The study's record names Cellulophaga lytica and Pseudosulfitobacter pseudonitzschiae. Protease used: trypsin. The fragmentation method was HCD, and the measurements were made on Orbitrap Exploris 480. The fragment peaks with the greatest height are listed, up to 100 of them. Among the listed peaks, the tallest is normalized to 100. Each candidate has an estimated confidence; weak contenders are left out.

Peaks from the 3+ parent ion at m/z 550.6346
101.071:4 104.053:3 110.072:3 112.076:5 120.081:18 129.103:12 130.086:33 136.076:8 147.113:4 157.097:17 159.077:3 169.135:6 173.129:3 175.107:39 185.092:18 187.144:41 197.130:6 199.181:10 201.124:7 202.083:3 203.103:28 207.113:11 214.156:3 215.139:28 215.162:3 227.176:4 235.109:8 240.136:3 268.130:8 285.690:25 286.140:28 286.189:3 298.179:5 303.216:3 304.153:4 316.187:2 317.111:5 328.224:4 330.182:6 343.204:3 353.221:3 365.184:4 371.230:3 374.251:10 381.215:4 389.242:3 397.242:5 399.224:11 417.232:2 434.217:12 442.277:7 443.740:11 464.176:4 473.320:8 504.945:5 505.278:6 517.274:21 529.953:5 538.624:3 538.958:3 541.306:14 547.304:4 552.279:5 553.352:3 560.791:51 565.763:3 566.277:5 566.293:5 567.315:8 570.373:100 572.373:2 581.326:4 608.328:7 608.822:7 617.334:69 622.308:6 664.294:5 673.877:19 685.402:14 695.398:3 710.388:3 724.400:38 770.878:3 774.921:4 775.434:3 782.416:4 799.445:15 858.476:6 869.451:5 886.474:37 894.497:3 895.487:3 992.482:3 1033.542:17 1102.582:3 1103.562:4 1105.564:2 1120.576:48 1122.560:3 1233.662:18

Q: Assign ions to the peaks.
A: {"immonium F": 120.081, "y1-18": 129.103, "y1-17": 130.086, "y1": 147.113, "internal-PV-28": 169.135, "internal-IS-28": 173.129, "a2": 175.107, "b2-18": 185.092, "internal-TI-28": 187.144, "internal-PV": 197.130, "internal-II-28": 199.181, "internal-IS": 201.124, "internal-SN": 202.083, "b2": 203.103, "internal-SF-28": 207.113, "internal-TI": 215.139, "internal-II": 227.176, "internal-SF": 235.109, "y5(2+)": 285.690, "b3-18": 286.140, "y2-17": 286.189, "internal-TTI-18": 298.179, "y2": 303.216, "b3": 304.153, "internal-TTI": 316.187, "internal-SND": 317.111, "internal-TII": 328.224, "y6(2+)": 343.204, "y3": 374.251, "a4": 389.242, "b4-18": 399.224, "b4": 417.232, "y8(2+)": 443.740, "internal-FSND": 464.176, "y4": 473.320, "y9(2+)": 517.274, "y10-17(2+)": 552.279, "y5-17": 553.352, "y10(2+)": 560.791, "y5": 570.373, "y11-18(2+)": 608.328, "y11-17(2+)": 608.822, "y11(2+)": 617.334, "y12(2+)": 673.877, "y6": 685.402, "y13(2+)": 724.400, "y14(2+)": 774.921, "y7-17": 782.416, "y7": 799.445, "y8-17": 869.451, "y8": 886.474, "y9": 1033.542, "y10": 1120.576, "y11": 1233.662}

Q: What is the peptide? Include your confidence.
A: TTTIISFSNDPVARK
Confidence: 99%

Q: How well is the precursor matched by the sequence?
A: m/z (calc) = 550.6334; error = +2.1 ppm.

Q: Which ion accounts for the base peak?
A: It is y5 at m/z 570.373: the last 5 residues (PVARK), charge 1+.

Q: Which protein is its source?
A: ornithine aminotransferase (Celly_0230, F0RH27, Cellulophaga lytica), residues 150 to 164.

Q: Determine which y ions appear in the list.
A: y1, y2, y3, y4, y5, y6, y7, y8, y9, y10, y11, y12, y13 and y14.